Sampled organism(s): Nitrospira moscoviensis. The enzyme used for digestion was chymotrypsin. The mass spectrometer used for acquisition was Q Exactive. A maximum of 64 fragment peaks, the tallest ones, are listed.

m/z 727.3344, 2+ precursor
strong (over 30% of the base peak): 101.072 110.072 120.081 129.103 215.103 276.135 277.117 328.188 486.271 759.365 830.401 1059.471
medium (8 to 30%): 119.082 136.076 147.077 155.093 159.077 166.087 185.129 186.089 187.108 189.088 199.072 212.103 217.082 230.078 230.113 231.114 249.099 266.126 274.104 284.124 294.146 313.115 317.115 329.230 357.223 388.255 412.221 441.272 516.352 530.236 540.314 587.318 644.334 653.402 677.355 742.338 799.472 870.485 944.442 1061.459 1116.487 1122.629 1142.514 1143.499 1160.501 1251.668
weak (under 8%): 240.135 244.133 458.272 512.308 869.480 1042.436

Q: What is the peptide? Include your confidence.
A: RSLETGDANDTQF (confidence 0.99)

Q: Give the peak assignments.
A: 166.087 = y1 +F; 294.146 = y2 +Q; 357.223 = b3 +RSL; 486.271 = b4 +E; 587.318 = b5 +T; 644.334 = b6 +G; 759.365 = b7 +D; 830.401 = b8 +A; 944.442 = b9 +N; 1059.471 = b10 +D; 530.236 = b10²⁺; 1160.501 = b11 +T; 276.135 = y2-H2O; 277.117 = y2-NH3; 742.338 = b7-NH3; 1042.436 = b10-NH3; 1142.514 = b11-H2O; 1143.499 = b11-NH3; 329.230 = a3; 458.272 = a4; 274.104 = int TGD; 101.072 = Q immonium; 120.081 = F immonium

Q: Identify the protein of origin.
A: Putative Nitrite oxidoreductase, membrane subunit (NITMOv2_3624, A0A0K2GGE5), residues 270 to 282.

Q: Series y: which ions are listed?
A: y1 and y2.

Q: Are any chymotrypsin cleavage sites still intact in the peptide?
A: 1 in total, after L3.